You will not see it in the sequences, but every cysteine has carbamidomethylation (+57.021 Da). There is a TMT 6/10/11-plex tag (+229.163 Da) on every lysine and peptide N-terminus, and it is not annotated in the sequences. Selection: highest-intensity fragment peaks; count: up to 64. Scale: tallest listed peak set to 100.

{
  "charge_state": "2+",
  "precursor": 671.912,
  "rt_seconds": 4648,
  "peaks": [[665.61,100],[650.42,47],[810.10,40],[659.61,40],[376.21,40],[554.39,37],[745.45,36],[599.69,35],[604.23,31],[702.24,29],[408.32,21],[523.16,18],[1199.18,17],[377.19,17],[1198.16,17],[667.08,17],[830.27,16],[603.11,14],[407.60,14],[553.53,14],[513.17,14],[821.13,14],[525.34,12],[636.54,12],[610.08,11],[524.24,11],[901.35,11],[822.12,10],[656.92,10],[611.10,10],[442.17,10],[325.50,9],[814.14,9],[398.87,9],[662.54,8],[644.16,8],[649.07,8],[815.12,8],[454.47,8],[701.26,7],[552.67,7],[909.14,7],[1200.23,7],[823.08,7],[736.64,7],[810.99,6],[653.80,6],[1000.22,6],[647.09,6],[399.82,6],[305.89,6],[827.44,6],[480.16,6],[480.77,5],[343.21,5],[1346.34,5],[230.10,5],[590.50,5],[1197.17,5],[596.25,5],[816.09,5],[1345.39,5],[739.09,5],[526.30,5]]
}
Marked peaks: 343.21 b1+, 376.21 y1+, 442.17 b2+, 513.17 b3+, 604.23 y3+, 662.54 precursor-H2O++, 830.27 y5+, 901.35 y6+
Suggested sequence: LVAPEPMK
Estimated confidence: good
Calculated monoisotopic mass: 1341.8096 Da; Share of listed intensity explained: 14%; Protein: N-terminal EF-hand calcium-binding protein 2 (Necab2, Q91ZP9); Position in protein: 230-237; Organism: Mus musculus; Order not fixed by the main ion series: P4-E5, P6-M7

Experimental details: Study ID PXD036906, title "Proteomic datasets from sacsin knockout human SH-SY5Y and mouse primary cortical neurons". Species: Mus musculus. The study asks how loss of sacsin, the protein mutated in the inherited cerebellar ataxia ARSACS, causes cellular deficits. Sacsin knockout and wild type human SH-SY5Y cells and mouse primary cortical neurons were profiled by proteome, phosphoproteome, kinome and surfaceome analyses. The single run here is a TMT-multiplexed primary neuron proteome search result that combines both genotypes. The sample was digested using trypsin. Fragmentation method: CID. Fragments were measured at unit resolution, so match them within 0.5 m/z.